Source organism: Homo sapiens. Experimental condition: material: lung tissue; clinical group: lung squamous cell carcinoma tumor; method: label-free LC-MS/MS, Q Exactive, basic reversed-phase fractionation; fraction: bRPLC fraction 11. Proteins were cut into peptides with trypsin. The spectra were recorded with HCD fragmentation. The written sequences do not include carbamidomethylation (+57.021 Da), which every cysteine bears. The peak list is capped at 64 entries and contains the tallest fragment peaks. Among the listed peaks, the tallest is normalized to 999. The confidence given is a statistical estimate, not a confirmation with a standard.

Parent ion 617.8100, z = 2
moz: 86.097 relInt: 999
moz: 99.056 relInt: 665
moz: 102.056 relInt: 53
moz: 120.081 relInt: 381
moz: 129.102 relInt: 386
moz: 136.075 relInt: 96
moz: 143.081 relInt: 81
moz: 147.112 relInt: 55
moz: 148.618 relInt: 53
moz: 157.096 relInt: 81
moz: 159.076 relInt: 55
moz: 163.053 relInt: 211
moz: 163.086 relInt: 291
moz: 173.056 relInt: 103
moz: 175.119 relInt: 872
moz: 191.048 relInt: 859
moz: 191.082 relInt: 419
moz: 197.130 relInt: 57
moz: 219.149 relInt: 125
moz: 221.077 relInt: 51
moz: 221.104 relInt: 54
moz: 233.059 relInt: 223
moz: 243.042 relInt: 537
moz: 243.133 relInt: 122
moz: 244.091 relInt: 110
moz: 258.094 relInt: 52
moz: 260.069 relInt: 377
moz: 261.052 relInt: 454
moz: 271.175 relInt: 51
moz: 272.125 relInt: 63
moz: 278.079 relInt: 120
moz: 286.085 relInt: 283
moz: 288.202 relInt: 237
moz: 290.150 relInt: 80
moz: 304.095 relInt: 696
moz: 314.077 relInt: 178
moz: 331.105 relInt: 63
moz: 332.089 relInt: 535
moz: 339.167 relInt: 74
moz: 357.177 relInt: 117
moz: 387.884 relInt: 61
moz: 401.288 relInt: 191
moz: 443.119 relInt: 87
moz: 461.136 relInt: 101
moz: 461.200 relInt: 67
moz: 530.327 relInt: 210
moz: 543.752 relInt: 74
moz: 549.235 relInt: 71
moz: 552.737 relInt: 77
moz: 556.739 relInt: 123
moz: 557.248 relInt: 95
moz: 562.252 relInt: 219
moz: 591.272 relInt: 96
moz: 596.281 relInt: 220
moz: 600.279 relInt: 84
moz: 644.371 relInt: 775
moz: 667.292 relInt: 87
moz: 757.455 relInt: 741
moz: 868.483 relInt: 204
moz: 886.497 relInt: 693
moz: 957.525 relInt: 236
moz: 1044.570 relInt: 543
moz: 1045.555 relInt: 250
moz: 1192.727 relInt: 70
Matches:
1. [+43.0058]-M[+15.9949]SAEINEIIR	0.99
Modified residues: carbamylation on the N-terminus and oxidation on M1
Chemical formula: C50H87N15O19S
Calculated monoisotopic mass: 1233.6023 Da
Precursor mass error: +2.5 ppm
Share of listed intensity explained: 50%
Neutral mass: 1233.605 Da
Order not fixed by the main ion series: none
Interpreted peaks:
86.10  imm(L/I)
175.12  y1
191.05  b1
644.37  y5
757.46  y6
886.50  y7
1044.57  y9
260.07  b2-H2O
288.20  y2
957.53  y8
163.05  a1
530.33  y4
868.48  y7-H2O
401.29  y3
243.13  int. EI
278.08  b2
357.18  int. EIN
244.09  int. NE
339.17  int. EIN-H2O
331.11  b3-H2O
159.08  int. SA
102.06  imm(E)
271.18  y2-NH3